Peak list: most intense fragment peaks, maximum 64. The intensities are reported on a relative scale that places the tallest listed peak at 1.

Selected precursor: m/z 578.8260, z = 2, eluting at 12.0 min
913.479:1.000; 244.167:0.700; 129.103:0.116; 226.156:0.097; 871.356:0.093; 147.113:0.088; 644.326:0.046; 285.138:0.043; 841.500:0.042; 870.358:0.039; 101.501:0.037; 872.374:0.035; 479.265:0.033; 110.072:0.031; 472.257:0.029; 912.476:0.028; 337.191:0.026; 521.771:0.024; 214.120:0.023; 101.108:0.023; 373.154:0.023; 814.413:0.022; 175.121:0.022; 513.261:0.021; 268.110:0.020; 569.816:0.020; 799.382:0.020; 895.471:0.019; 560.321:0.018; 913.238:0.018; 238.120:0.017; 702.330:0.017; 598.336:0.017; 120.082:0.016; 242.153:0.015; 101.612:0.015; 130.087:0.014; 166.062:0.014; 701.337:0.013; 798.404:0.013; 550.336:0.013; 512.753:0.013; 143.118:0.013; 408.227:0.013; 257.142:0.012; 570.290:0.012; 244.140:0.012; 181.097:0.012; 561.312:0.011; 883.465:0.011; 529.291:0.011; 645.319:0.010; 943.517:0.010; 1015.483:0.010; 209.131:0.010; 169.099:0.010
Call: VNIDRLSDPK
Conf.: fairly high
Modified residues: none
Chemical formula: C49H85N15O17
Calculated mass: 1155.6248 Da
Precursor error: +10.9 ppm
Bond coverage: 5 of 9
Species: Acididesulfobacillus acetoxydans
Neutral mass: 1155.637 Da
Peak annotations: 101.108 immonium K; 129.103 y1-H2O; 130.087 y1-NH3; 147.113 y1; 214.120 b2; 226.156 y2-H2O; 244.167 y2; 472.257 DRLS internal; 529.291 y9 2+; 569.816 p-H2O 2+; 598.336 b5; 895.471 b8-H2O; 913.479 b8; 943.517 y8

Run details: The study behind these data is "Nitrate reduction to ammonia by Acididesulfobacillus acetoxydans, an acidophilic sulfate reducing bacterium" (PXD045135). Sample from Acididesulfobacillus acetoxydans. Sample conditions: strain: DSM 29876; material: cells; medium: anoxic basal medium with glycerol and yeast extract; time: mid-exponential phase; treatment: nitrate as electron acceptor (20 mM nitrate). Proteolytic enzyme: trypsin. Instrument: Orbitrap Exploris 480 (fragmentation by HCD).